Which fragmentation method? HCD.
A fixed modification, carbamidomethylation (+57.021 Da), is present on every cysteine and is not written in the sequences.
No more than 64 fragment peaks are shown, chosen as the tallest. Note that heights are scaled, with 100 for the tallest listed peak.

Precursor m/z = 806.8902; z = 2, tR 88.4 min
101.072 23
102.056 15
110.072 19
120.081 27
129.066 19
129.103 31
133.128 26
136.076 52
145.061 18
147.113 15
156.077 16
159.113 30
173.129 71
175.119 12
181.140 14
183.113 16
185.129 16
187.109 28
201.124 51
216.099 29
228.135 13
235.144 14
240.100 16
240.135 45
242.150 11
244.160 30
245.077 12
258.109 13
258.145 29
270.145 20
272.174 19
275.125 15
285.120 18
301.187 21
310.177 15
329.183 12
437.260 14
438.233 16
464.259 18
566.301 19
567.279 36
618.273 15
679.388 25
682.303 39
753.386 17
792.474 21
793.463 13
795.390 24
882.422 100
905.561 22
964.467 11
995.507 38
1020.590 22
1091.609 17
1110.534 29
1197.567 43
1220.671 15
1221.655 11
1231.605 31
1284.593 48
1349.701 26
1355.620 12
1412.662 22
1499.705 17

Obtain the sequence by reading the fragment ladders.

Taking the precursor at m/z 806.8902 with its charge of 2+, we get a neutral mass of 1611.766 Da.

From the C-terminus, the y series, with water plus one proton (19.018) as its origin:
y1 147.113: +128.095 = K
y2 310.177: +163.064 = Y
y3 438.233: +128.056 = Q
y4 567.279: +129.046 = E
y5 682.303: +115.024 = D
y6 795.390: +113.087 = L/I
y7 882.422: +87.032 = S
y8 995.507: +113.085 = L/I
y9 1110.534: +115.027 = D
y10 1197.567: +87.033 = S
y11 1284.593: +87.026 = S
y(n) 1412.662: +128.069 = a gap that could be Q, or A + G
End of the y ladder to MH+: 200.11 = a gap that could be L/I + S, or T + V

Series: b; read from: N-terminus; start: a proton (1.007):
b2 201.124: +200.117 = a gap that could be L/I + S, or T + V
b3 258.145: +57.021 = G
b4 329.183: +71.038 = A
b(n) 618.273: +289.090 = a gap that could be C(+57.02) + E

These singly charged ions give only part of the sequence: [200.117]GASSDLSLDEQYK. Each L may be isoleucine.

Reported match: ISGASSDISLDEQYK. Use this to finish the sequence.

200.117: IS, 200.116 by calculation
Its calculated mass is 1611.763 Da, and the precursor gives 1611.766.

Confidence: 99%
Assigned peaks:
| m/z | ion |
|---|---|
| 147.113 | y1 |
| 310.177 | y2 |
| 438.233 | y3 |
| 567.279 | y4 |
| 682.303 | y5 |
| 795.390 | y6 |
| 882.422 | y7 |
| 995.507 | y8 |
| 1110.534 | y9 |
| 1197.567 | y10 |
| 1284.593 | y11 |
| 1412.662 | y13 |
| 201.124 | b2 |
| 258.145 | b3 |
| 329.183 | b4 |
| 618.273 | b7 |
| 129.103 | y1-H2O |
| 183.113 | b2-H2O |
| 240.135 | b3-H2O |
| 173.129 | a2 |
| 301.187 | a4 |
| 129.066 | int GA |
| 145.061 | int SG |
| 216.099 | int SGA |
| 240.100 | int EQ-H2O |
| 245.077 | int DE |
| 258.109 | int EQ |
| 101.072 | imm Q |
| 102.056 | imm E |
| 136.076 | imm Y |